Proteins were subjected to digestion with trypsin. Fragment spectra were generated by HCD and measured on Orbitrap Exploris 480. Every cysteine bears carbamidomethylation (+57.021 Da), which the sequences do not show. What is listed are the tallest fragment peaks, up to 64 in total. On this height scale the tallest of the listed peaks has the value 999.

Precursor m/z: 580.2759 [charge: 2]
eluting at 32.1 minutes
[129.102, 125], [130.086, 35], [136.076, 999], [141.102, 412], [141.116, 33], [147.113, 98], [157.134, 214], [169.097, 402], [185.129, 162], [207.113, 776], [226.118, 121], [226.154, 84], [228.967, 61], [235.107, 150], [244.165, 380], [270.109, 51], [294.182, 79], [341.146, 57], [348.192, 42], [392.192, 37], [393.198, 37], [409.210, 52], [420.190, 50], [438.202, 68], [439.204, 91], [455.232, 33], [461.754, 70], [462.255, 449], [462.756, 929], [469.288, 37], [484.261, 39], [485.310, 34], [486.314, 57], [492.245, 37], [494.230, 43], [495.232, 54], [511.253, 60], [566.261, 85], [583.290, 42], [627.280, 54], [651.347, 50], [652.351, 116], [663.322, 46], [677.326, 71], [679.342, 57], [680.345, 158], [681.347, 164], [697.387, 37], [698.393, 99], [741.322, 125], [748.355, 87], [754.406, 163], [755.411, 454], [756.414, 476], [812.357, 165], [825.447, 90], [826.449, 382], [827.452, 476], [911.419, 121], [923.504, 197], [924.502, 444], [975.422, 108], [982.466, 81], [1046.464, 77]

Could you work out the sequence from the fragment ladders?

The neutral mass is 1158.537 Da for the 2+ precursor at m/z 580.2759.

y-ion series, C-terminus onward, starting at 19.018 (water plus a proton):
y1 147.113: +128.095 = K
y2 294.182: +147.069 = F
y3 409.210: +115.028 = D
y5 627.280: +218.070 = a mass that would fit A + M(+15.99), or M + S
y6 741.322: +114.042 = N
y7 812.357: +71.035 = A
y8 975.422: +163.065 = Y
y9 1046.464: +71.042 = A
From the end of the y ladder to the whole peptide (MH+): 113.08 = L/I

Stepping through the b ions from the N-terminus, beginning from a proton (1.007):
b2 185.129: +184.122 = a mass that would fit A + L/I
b3 348.192: +163.063 = Y

Reading, N- to C-terminus: LAYAN[gap 218.070]DFK (unresolved stretches are given as masses). I and L are not distinguished.

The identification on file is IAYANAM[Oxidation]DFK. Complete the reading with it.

218.070 Da is AM[Oxidation], whose residues add up to 218.073.
Total: 1158.538 Da calculated, 1158.537 Da from the precursor.

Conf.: 99%
What each peak is: y1 +K 147.113; y2 +F 294.182; y3 +D 409.210; y5 +AM[Oxidation] 627.280; y6 +N 741.322; y7 +A 812.357; y8 +Y 975.422; y9 +A 1046.464; b2 +IA 185.129; b3 +Y 348.192; y1-H2O 129.102; y1-NH3 130.086; y4-CH4SO 492.245; y6-CH4SO 677.326; y8-CH4SO 911.419; y9-CH4SO 982.466; a2 157.134; int(AYAN) 420.190; Imm-Y 136.076
Probable co-eluting peptide: AYPAGPDQLPK, 2+, precursor 578.80. Ions: b2 235.107; y2 244.165; y4 485.310; y6 697.387; y7 754.406; y8 825.447